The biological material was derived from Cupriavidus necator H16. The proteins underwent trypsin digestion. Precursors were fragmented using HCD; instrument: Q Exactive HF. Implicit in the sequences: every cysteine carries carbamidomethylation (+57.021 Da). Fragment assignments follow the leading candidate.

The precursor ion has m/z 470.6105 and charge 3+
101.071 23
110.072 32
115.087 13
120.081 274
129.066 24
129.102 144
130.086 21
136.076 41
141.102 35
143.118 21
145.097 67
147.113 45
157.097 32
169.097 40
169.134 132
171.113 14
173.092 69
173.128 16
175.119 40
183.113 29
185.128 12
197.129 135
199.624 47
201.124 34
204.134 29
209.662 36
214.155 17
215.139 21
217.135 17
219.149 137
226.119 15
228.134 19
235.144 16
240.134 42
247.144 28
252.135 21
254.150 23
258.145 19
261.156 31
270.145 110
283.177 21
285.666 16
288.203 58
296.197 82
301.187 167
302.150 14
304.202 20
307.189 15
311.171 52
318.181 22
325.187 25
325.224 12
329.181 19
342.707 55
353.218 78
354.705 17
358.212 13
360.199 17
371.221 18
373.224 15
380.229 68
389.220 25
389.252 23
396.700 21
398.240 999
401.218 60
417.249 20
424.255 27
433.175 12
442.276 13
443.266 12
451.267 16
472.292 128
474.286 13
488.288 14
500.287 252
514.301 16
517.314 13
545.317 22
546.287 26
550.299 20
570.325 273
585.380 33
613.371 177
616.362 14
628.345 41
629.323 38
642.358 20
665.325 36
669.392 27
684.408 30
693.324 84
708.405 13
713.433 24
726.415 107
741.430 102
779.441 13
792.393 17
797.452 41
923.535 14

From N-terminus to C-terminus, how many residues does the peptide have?
The peptide is 15 residues long.

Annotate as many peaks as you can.
147.113 = y1 | 204.134 = y2 | 301.187 = y3 | 398.240 = y4 | 199.624 = y4++ | 235.144 = y5++ | 570.325 = y6 | 285.666 = y6++ | 669.392 = y7 | 726.415 = y8 | 797.452 = y9 | 197.129 = b2 | 296.197 = b3 | 353.218 = b4 | 500.287 = b5 | 613.371 = b6 | 684.408 = b7 | 741.430 = b8 | 129.102 = y1-H2O | 130.086 = y1-NH3 | 283.177 = y3-H2O | 380.229 = y4-H2O | 708.405 = y8-H2O | 354.705 = y8-H2O++ | 779.441 = y9-H2O | 923.535 = b10-H2O | 169.134 = a2 | 325.224 = a4 | 472.292 = a5 | 585.380 = a6 | 713.433 = a8 | 101.071 = int AG-CO | 129.066 = int AG | 141.102 = int AP-CO | 145.097 = int TA-CO | 157.097 = int VG | 169.097 = int AP | 173.092 = int TA | 173.128 = int VT-CO | 183.113 = int VT-H2O | 185.128 = int IA | 201.124 = int VT | 228.134 = int AGV | 240.134 = int GVT-H2O | 252.135 = int PPG | 258.145 = int GVT | 270.145 = int TAP | 318.181 = int GFI | 329.181 = int AGVT | 389.220 = int GFIA | 417.249 = int VGFI | 120.081 = imm F

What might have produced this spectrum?
PVVGFIAGVTAPPGK
Reliability: very high

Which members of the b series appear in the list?
b2, b3, b4, b5, b6, b7 and b8.

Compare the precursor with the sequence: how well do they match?
Compared with the calculated m/z (470.6099), the error amounts to +1.3 ppm.